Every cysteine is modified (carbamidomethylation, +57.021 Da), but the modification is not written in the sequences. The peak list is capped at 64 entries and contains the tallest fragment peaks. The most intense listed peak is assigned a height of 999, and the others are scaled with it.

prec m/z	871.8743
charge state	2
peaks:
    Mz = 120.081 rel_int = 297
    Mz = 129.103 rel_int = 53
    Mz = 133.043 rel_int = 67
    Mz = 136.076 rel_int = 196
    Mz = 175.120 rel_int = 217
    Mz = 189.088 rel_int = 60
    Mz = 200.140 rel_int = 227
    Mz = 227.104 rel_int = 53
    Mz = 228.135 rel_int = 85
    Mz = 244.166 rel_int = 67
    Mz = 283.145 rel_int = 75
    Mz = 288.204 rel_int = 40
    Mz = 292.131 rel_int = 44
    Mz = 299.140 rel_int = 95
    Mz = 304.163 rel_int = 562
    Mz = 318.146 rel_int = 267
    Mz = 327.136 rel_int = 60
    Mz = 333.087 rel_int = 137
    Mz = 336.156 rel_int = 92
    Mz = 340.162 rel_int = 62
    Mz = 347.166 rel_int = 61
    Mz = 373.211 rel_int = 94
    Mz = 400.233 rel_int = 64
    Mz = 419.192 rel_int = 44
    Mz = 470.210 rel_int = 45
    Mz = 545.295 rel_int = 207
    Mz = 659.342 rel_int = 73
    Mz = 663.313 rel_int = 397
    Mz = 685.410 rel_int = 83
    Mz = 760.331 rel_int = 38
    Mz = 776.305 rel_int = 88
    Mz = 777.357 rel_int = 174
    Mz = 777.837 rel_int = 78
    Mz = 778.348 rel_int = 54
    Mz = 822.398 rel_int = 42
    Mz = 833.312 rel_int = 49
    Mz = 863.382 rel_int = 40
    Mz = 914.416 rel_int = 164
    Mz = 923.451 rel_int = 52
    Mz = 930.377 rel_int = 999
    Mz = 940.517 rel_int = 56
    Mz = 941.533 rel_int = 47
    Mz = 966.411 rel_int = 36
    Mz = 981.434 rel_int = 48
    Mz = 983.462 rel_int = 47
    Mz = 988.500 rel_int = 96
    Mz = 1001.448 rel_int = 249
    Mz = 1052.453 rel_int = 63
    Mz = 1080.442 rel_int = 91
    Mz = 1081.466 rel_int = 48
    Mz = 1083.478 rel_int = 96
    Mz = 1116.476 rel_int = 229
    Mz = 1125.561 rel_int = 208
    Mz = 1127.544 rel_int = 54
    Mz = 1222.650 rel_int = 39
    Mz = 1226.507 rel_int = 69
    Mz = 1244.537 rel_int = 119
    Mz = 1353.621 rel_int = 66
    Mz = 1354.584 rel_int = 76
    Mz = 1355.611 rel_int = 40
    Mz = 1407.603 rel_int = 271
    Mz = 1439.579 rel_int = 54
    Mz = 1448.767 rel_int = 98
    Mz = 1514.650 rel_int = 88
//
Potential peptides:
#1 STFYQDSHNPFDER	secure
Formula: C76H103N21O27 | Theoretical neutral mass: 1741.7332 Da | Share of listed intensity explained: 47% | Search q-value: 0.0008 | Protein match: Citrate synthase (gltA2, A0ABY3Z882) | Residues: 147-160 | Measured neutral mass: 1741.734 Da | Specificity: one end was not made by the enzyme | Order taken from the database: S1-T2, P10-F11
Peak labels: imm F (120.081) | imm Y (136.076) | y1 (175.120) | b2 (189.088) | int YQ (292.131) | y2 (304.163) | b3-H2O (318.146) | b3 (336.156) | y3 (419.192) | y5 (663.313) | y6-NH3 (760.331) | b13-NH3++ (776.305) | y6 (777.357) | y12++ (777.837) | y7 (914.416) | y8 (1001.448) | a9 (1052.453) | b9 (1080.442) | y9 (1116.476) | y10 (1244.537) | y11 (1407.603)

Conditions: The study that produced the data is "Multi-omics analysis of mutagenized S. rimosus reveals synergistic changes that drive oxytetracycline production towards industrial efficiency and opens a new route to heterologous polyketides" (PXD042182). organism=Streptomyces rimosus subsp. rimosus. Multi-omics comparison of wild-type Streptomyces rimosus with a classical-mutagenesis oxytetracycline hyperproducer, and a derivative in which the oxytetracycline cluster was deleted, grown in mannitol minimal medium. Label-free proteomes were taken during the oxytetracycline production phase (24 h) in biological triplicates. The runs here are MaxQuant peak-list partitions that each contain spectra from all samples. Experimental condition: material: cells. Digestion of the proteins employed trypsin. What were the spectra measured on? Q Exactive HF. These are deconvoluted peaks, so an ion of higher charge, the precursor included, can appear at its 1+ m/z.